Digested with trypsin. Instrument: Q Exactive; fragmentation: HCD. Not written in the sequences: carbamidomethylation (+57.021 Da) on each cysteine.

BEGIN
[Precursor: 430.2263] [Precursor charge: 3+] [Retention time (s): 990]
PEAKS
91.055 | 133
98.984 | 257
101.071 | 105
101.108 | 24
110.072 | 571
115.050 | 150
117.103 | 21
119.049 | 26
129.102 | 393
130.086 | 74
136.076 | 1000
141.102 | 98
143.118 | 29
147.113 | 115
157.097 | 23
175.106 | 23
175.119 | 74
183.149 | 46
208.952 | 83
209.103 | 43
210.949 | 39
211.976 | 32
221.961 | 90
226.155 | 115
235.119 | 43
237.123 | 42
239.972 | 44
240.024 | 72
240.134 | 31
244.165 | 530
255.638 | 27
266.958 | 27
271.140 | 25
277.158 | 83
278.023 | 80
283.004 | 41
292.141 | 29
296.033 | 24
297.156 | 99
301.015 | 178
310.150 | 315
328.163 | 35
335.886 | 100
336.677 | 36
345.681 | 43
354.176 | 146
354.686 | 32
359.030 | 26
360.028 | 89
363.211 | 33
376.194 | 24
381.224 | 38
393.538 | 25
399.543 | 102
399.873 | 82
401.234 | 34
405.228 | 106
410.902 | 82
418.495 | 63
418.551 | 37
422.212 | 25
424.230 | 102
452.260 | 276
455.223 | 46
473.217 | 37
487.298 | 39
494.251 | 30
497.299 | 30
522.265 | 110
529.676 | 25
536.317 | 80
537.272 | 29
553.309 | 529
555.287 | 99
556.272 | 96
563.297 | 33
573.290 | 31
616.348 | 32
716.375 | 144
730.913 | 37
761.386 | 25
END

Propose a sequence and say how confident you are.
QK[+114.0429]TTYTAHPK, probability 0.99

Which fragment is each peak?
147.11 y1, 244.17 y2, 381.22 y3, 452.26 y4, 553.31 y5, 277.16 y5 2+, 716.38 y6, 129.10 y1-H2O, 130.09 y1-NH3, 226.16 y2-H2O, 363.21 y3-H2O, 354.18 b2-NH3, 455.22 b3-NH3, 555.29 b4-H2O, 556.27 b4-NH3, 101.07 a1, 209.10 internal-AH, 235.12 internal-HP, 292.14 internal-TAH-H2O, 310.15 internal-TAH, 473.22 internal-YTAH, 101.11 imm. K, 110.07 imm. H, 136.08 imm. Y

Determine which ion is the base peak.
The ion observed at m/z 136.076 is imm. Y. It represents the immonium ion of tyrosine.

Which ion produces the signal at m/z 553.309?
That's y5 at m/z 553.309, in other words the last 5 residues (TAHPK), charge 1+.